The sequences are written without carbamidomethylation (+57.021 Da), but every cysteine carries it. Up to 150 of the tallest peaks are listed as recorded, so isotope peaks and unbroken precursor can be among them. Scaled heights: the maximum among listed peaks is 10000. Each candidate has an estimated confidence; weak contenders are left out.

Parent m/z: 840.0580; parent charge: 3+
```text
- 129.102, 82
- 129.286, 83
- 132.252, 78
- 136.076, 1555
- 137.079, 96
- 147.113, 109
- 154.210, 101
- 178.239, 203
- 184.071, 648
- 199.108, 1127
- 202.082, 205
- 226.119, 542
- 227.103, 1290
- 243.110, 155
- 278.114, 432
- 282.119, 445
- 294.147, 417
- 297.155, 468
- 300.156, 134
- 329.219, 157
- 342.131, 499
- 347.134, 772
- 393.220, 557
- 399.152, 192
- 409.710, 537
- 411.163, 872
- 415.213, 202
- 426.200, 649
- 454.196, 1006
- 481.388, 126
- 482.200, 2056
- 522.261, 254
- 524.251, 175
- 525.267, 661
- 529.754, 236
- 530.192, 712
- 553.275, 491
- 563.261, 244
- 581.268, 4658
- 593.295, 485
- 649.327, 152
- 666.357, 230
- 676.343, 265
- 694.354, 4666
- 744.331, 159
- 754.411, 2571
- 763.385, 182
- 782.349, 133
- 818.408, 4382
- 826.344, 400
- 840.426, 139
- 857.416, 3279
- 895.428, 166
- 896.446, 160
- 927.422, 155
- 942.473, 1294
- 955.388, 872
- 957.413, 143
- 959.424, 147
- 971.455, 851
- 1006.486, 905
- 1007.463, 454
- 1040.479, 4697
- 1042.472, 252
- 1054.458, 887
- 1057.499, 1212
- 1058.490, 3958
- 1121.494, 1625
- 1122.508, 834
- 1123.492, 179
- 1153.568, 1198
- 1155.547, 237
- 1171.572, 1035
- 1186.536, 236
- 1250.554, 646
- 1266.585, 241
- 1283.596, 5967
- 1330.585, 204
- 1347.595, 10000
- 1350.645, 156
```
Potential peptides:
1) GSHEAVLYNSIPEN(+0.98)GMPQAEVM(+15.99)K: 95%
Modified residues: deamidation on N14 and oxidation on M22
Molecular formula: C107H168N28O38S2
Monoisotopic mass: 2517.1516 Da
From protein: phenylalanine--tRNA ligase (LOC113496381, A0A7E5VSX5)
Organism: Trichoplusia ni
Precursor neutral mass: 2517.152 Da
Order taken from the database: G1-H3, G15-M16, P17-Q18
Labelled peaks:
147.113,y1
294.147,y2
393.220,y3
522.261,y4
593.295,y5
297.155,y5 2+
818.408,y7
409.710,y7 2+
1006.486,y9
1121.494,y10
1250.554,y11
1347.595,y12
282.119,b3
411.163,b4
482.200,b5
581.268,b6
694.354,b7
857.416,b8
971.455,b9
1058.490,b10
529.754,b10 2+
1171.572,b11
1186.536,b22 2+
129.102,y1-H2O
329.219,y3-CH4SO
754.411,y7-CH4SO
942.473,y9-CH4SO
1057.499,y10-CH4SO
1283.596,y12-CH4SO
1330.585,y12-NH3
563.261,b6-H2O
676.343,b7-H2O
1040.479,b10-H2O
1153.568,b11-H2O
1054.458,b20-H2O 2+
553.275,a6
666.357,a7
184.071,int. NS-H2O
199.108,int. PE-CO
202.082,int. NS
226.119,int. PQ
227.103,int. PE
278.114,int. YN
300.156,int. EAV
342.131,int. PEN(+0.98)
399.152,int. PEN(+0.98)G
426.200,int. PQAE
525.267,int. PQAEV
530.192,int. PEN(+0.98)GM
136.076,imm. Y
137.079,imm. Y M+1

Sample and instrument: Organisms in this study: Spodoptera frugiperda and Trichoplusia ni. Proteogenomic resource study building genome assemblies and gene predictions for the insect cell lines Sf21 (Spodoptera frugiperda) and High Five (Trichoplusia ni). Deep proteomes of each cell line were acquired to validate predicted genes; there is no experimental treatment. Sample details: strain: High Five; material: cells; extract: tryptic peptides, high pH reversed-phase prefractionated; method: MaxQuant Andromeda peak list, HCD FTMS. Peptides were generated by digestion with trypsin. Fragment m/z values are singly charged equivalents where a charge could be assigned, and as recorded otherwise.